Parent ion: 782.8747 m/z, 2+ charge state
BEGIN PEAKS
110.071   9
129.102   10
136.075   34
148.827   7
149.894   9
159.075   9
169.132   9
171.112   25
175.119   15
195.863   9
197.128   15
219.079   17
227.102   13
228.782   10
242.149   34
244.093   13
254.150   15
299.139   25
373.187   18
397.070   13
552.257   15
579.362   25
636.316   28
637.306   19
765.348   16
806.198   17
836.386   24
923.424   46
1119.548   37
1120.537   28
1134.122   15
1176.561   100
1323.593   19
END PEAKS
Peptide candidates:
- VAAM(ox)GPVSAEGFQER (99%)
Chemical formula: C66H105N19O23S | Monoisotopic mass: 1563.7351 Da | Backbone bonds with an ion: 8 of 14 | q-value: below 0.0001 | From protein: Cytoplasmic 60S subunit biogenesis factor ZNF622 (ZNF622, A0A8P0THT0) | Residues: 36-50 | Species: Canis lupus | Measured neutral mass: 1563.735 Da | Order not fixed by the main ion series: V1-A2, P6-V7, E10-E14
Explained peaks: y11 at 1176.561, y8 at 923.424, y10 at 1119.548, b3 at 242.149, b2 at 171.112, y7 at 836.386, y12 at 1323.593, internal-AM(ox) at 219.079, y6 at 765.348, internal-GPV at 254.150, internal-PV at 197.128, y1 at 175.119, internal-SA at 159.075, internal-PV-CO at 169.132

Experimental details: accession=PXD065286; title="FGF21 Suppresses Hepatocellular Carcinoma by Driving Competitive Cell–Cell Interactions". The biological material was derived from Canis lupus familiaris. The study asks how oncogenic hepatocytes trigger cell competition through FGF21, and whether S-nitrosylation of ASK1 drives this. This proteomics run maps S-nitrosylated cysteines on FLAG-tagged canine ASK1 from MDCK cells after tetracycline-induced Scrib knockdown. Experimental condition: strain: MDCK; material: cells; genotype: FLAG-tagged ASK1 stable expression with tetracycline-inducible Scrib shRNA; extract: biotin switch, anti-FLAG immunoprecipitation of ASK1, trypsin digest. Protease: trypsin. MS used: Q Exactive.